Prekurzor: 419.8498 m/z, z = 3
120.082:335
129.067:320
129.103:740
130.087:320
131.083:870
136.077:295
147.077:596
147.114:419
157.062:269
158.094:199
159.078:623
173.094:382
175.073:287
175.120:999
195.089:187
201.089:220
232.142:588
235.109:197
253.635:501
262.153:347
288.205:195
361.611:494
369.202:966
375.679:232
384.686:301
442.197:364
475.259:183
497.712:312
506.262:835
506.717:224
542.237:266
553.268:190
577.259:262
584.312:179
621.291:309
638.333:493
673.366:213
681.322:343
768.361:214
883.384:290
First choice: SSAEDFDHHGR (prob. 0.99)
Precursor mass error: +8.4 ppm; Explained intensity: 67%; Bond coverage: 9 of 10; Peptide ends: one end was not made by the enzyme
What each peak is:
  120.082 imm F
  131.083 internal SA-28
  147.077 a2
  157.062 b2-18
  158.094 y1-17
  159.078 internal SA
  173.094 internal AE-28
  175.073 b2
  175.120 y1
  195.089 internal HG
  201.089 internal AE
  232.142 y2
  253.635 y4^2+
  369.202 y3
  375.679 y6-18^2+
  384.686 y6^2+
  442.197 y7^2+
  497.712 y8-18^2+
  506.262 y4
  506.717 y8^2+
  542.237 y9^2+
  621.291 y5
  768.361 y6
  883.384 y7

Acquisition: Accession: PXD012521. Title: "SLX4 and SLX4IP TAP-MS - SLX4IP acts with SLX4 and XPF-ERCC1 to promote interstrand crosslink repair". The sample under study is from Homo sapiens. Conditions of this sample: strain: HEK293T; material: cells; genotype: stable expression of C-terminal SFB-tagged SLX4IP; treatment: untreated; extract: tandem affinity purification (streptavidin and S-protein beads). Proteins were proteolysed with trypsin. MS2 spectra: HCD, acquired on Q Exactive.